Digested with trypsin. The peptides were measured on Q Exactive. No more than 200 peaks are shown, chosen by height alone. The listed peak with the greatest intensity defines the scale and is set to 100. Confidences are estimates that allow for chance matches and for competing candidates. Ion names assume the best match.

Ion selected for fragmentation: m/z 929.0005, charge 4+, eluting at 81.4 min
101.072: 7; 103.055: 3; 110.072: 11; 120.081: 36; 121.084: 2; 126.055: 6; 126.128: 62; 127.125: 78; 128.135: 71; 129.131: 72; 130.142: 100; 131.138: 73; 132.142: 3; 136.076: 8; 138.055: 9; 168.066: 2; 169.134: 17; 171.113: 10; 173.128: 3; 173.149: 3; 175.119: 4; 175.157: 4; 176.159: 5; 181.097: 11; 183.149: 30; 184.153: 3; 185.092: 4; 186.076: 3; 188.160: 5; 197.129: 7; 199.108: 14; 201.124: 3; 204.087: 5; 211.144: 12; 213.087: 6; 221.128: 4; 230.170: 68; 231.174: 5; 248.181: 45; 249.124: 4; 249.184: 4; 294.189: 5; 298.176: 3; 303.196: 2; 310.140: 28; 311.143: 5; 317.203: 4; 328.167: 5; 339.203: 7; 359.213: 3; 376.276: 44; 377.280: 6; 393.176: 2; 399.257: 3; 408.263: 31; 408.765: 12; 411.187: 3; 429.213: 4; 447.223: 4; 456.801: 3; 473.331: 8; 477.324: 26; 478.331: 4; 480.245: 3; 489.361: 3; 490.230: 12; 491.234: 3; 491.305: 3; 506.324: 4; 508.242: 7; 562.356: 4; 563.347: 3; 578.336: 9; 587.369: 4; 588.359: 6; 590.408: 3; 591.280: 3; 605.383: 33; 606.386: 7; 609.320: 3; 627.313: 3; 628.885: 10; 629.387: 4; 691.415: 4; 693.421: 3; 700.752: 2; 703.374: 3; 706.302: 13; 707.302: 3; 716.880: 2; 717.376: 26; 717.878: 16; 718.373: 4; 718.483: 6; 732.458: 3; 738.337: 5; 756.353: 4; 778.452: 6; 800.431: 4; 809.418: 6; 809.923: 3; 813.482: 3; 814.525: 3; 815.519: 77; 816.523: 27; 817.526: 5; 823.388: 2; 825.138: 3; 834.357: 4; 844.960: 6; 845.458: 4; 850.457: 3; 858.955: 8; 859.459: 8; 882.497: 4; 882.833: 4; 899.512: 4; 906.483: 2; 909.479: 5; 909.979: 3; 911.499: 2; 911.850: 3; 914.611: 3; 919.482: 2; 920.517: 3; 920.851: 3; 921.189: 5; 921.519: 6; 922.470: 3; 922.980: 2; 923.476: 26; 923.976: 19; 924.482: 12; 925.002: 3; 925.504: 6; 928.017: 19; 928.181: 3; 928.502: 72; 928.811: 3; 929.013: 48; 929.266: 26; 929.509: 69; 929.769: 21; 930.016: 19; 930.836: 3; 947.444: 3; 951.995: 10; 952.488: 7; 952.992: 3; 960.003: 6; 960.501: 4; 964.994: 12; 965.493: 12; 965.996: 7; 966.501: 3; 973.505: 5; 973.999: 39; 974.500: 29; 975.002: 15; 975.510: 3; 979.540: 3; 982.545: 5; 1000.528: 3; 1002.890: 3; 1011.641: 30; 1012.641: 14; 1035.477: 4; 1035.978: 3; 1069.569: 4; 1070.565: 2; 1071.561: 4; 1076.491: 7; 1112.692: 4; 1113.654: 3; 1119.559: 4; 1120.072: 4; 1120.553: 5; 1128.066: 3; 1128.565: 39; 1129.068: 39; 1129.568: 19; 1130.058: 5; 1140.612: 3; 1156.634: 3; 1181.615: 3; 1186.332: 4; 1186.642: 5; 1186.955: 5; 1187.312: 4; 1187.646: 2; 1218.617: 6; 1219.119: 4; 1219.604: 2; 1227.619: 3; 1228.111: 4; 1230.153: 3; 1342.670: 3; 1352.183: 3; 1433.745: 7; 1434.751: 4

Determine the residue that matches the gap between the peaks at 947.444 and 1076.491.
The gap amounts to 129.047; the matching residue is glutamate (E) at residue mass 129.043.

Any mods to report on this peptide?
Yes, namely a TMT 6/10/11-plex tag on the N-terminus, carbamidomethylation on C3, a TMT 6/10/11-plex tag on K8 and a TMT 6/10/11-plex tag on K27.

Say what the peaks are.
376.276: y1 +K(tmt)
477.324: y2 +T
605.383: y3 +Q
303.196: y3 2+
815.519: y5 +PI
408.263: y5 2+
1011.641: y7 +PV
506.324: y7 2+
1112.692: y8 +T
1140.612: y19 2+
317.203: b1 +(tmt)-S
591.280: b3 +NC(cam)
706.302: b4 +D
834.357: b5 +Q
947.444: b6 +L
1076.491: b7 +E
1433.745: b8 +K(tmt)
717.376: b8 2+
809.418: b10 2+ +PS
858.955: b11 2+ +V
923.476: b12 2+ +E
973.999: b13 2+ +T
1128.565: b16 2+ +PPD
1227.619: b18 2+ +PT
587.369: y3-H2O
588.359: y3-NH3
294.189: y3-H2O 2+
399.257: y5-H2O 2+
964.994: b13-H2O 2+
1119.559: b16-H2O 2+
1218.617: b18-H2O 2+
1342.670: b20-H2O 2+
169.134: int PV-CO
171.113: int TP-CO
181.097: int TP-H2O
183.149: int PI-CO
185.092: int PS
197.129: int PV
199.108: int TP
211.144: int PI
213.087: int PD
221.128: int TF-CO
249.124: int TF
298.176: int TPV
310.140: int PPD
339.203: int PIQ
411.187: int TPPD
447.223: int PTFT
508.242: int PPDPT
101.072: immonium Q
120.081: immonium F
230.170: tag ion
126.128: reporter ion
127.125: reporter ion
128.135: reporter ion
129.131: reporter ion
130.142: reporter ion
131.138: reporter ion
121.084: immonium F iso1
132.142: reporter ion iso1
184.153: int PI-CO iso1
231.174: tag ion iso1
311.143: int PPD iso1
377.280: y1 iso1
408.765: y5 2+ iso1
478.331: y2 iso1
606.386: y3 iso1
707.302: b4 iso1
717.878: b8 2+ iso1
718.373: b8 2+ iso2
809.923: b10 2+ iso1
816.523: y5 iso1
817.526: y5 iso2
859.459: b11 2+ iso1
923.976: b12 2+ iso1
924.482: b12 2+ iso2
965.493: b13-H2O 2+ iso1
965.996: b13-H2O 2+ iso2
966.501: b13-H2O 2+ iso3
974.500: b13 2+ iso1
975.002: b13 2+ iso2
975.510: b13 2+ iso3
1012.641: y7 iso1
1129.068: b16 2+ iso1
1129.568: b16 2+ iso2
1219.119: b18-H2O 2+ iso1
1228.111: b18 2+ iso1
1434.751: b8 iso1

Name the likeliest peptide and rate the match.
(tmt)-SNC(cam)DQLEK(tmt)PSVETPPDPTFTPVPIQTK(tmt)
ID confidence: 99%
Runners-up: -

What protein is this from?
Angiotensinogen (AGT, P01017), residues 40 to 66 (other genes whose proteins hold it: 1).